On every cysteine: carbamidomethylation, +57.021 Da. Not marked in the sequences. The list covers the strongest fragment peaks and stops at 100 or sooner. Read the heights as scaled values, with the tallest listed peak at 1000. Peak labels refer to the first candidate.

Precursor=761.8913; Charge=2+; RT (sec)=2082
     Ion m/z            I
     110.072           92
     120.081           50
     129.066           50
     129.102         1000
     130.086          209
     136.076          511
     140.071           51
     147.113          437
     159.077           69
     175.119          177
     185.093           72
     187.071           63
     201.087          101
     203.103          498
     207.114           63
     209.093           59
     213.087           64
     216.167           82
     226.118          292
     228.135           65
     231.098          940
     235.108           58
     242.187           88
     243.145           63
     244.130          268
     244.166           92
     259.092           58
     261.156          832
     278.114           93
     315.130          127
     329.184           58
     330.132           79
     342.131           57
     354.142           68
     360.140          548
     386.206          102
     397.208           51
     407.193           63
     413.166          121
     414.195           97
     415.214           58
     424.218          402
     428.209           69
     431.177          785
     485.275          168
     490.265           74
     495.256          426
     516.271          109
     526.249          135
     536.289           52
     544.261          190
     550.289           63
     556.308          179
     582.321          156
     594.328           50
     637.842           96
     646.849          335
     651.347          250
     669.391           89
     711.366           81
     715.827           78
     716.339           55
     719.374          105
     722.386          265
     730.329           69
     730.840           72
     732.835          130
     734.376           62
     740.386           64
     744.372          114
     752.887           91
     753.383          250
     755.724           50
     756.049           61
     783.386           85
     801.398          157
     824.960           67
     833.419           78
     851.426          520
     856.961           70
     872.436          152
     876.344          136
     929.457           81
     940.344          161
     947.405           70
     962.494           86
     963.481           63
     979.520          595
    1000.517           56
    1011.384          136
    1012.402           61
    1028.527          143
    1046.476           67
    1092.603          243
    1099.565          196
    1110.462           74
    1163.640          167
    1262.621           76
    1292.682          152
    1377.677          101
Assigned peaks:
ion	m/z
y1 +K	147.113
y2 +N	261.156
y3 +Y	424.218
y4 +A	495.256
y5 +V	594.328
y6 +G	651.347
y7 +A	722.386
y8 +E	851.426
y9 +K	979.520
y9^2+	490.265
y10 +L	1092.603
y11 +A	1163.640
y11^2+	582.321
y12 +E	1292.682
y12^2+	646.849
y13^2+ +E	711.366
b2 +TE	231.098
b3 +E	360.140
b4 +A	431.177
b5 +L	544.261
b7 +KE	801.398
b8 +A	872.436
b9 +G	929.457
b10 +V	1028.527
b11 +A	1099.565
b11^2+	550.289
b12 +Y	1262.621
y1-18	129.102
y1-17	130.086
y2-18	243.145
y2-17	244.130
y3-17	407.193
y8-18	833.419
y9-17	962.494
y12-18^2+	637.842
b2-18	213.087
b3-18	342.131
b4-18	413.166
b5-18	526.249
b7-18	783.386
b8-17^2+	428.209
a2	203.103
prec-18^2+	752.887
prec-17^2+	753.383
int(EA)	201.087
int(AY-28)	207.114
int(AGV)	228.135
int(AY)	235.108
int(LK)	242.187
int(EE)	259.092
int(YN)	278.114
int(KEA)	329.184
int(EEA)	330.132
int(KEAG)	386.206
Y immonium	136.076
Best candidate: TEEALKEAGVAYNK - confident, 99%
Modifications: none; Calculated mass: 1521.7675 Da; Precursor error: +0.4 ppm; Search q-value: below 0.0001; Measured neutral mass: 1521.768 Da
Further peaks fit a co-eluting peptide: AGADVVAPSDM(+15.99)M(+15.99)DGR (2+, m/z 762.33): b2 129.066, y1 175.119, b4 315.130, b5 414.195, y8 940.344, y9 1011.384, y10 1110.462

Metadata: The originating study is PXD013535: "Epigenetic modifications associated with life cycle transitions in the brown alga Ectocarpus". The sample was taken from Ectocarpus siliculosus. The sample: strain: Ec32; material: histones from isolated nuclei; extract: acid-extracted histones, SDS-PAGE gel band, protease digest. Peptides were produced with trypsin as the protease. Instrument: Q Exactive HF-X, HCD.